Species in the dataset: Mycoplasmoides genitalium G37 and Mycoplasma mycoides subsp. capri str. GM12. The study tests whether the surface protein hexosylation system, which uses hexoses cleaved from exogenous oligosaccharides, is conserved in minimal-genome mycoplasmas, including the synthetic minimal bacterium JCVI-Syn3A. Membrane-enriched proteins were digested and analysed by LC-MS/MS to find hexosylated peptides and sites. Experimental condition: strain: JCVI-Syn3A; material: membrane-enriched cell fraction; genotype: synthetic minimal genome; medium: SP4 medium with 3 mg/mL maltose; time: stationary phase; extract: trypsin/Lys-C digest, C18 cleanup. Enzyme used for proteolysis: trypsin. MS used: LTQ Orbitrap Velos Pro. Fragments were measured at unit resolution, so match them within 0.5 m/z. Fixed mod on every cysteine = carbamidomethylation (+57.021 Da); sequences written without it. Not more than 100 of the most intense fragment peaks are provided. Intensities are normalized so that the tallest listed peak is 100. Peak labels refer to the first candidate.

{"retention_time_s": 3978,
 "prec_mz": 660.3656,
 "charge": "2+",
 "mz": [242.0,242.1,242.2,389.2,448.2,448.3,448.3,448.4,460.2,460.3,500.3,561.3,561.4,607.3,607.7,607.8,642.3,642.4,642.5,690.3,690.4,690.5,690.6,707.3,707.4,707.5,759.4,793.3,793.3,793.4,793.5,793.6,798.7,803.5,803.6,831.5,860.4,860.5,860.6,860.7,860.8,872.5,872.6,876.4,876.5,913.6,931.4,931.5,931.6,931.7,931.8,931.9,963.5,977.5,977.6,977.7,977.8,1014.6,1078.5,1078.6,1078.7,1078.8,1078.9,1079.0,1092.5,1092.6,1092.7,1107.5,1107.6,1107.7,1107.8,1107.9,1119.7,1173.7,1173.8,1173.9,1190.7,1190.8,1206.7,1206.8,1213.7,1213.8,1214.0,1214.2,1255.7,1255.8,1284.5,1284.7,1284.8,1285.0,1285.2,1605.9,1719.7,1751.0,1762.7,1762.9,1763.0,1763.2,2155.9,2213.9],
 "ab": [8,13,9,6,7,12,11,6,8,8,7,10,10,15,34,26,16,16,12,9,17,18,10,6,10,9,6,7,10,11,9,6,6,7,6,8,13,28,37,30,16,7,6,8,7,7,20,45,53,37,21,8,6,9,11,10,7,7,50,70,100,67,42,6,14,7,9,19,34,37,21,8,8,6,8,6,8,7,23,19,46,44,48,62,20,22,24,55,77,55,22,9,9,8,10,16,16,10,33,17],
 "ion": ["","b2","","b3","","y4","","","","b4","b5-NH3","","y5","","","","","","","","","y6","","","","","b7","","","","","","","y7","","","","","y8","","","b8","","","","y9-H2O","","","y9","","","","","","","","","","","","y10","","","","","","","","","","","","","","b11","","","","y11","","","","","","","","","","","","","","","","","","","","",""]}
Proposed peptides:
1. LQM[Oxidation]AGLEITSIK - 90%
Formula: C57H102N14O19S
Calculated mass: 1318.7166 Da
Precursor error: +0.0 ppm
Explained intensity: 17%
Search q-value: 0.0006
Measured neutral mass: 1318.717 Da
Peptide ends: one end was not made by the enzyme
Order taken from the database: T9-I11